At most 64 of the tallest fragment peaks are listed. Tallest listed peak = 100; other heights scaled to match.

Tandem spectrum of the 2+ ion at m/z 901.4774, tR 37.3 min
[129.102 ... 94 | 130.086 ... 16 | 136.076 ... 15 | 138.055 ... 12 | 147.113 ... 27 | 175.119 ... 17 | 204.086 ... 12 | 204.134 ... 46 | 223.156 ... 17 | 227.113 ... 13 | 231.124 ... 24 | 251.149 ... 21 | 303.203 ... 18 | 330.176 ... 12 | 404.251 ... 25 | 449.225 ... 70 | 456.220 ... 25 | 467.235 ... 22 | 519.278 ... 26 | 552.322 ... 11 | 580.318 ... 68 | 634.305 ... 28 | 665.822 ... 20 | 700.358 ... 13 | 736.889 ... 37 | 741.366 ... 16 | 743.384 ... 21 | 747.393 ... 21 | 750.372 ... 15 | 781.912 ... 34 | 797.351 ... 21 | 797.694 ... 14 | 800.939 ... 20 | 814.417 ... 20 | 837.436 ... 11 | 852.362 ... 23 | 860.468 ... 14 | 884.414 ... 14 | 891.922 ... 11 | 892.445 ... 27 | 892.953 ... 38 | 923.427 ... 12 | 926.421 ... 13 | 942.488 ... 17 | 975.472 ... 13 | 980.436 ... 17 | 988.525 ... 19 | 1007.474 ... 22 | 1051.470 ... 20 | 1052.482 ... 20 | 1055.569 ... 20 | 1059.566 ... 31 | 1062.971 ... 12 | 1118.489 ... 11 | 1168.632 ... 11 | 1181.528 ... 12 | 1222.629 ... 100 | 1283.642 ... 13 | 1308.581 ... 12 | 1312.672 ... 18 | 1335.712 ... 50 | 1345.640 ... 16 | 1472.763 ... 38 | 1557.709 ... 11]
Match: SNKHIYAQIIDDTVGK
Confidence: 0.99
Other contenders: nothing close
Mods: none; Theoretical neutral mass: 1800.9370 Da; Explained intensity: 66%; Cleavages seen: 14 of 15; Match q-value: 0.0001; Observed mass: 1800.940 Da
Peaks accounted for: {"y1-H2O": 129.102, "y1-NH3": 130.086, "imm. Y": 136.076, "y1": 147.113, "y2": 204.134, "internal-HI-CO": 223.156, "internal-HI": 251.149, "y3": 303.203, "b3": 330.176, "y4": 404.251, "b4-H2O": 449.225, "b4": 467.235, "y5": 519.278, "a5": 552.322, "b5": 580.318, "y6": 634.305, "y13^2": 736.889, "b13-H2O^2": 741.366, "b6": 743.384, "y7": 747.393, "b13^2": 750.372, "y14^2": 800.939, "b7": 814.417, "y8": 860.468, "parent-NH3^2": 892.953, "b8": 942.488, "y9": 988.525, "b9": 1055.569, "y10": 1059.566, "b10": 1168.632, "y11": 1222.629, "y12": 1335.712, "y13": 1472.763}

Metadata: Proteins were proteolysed with trypsin.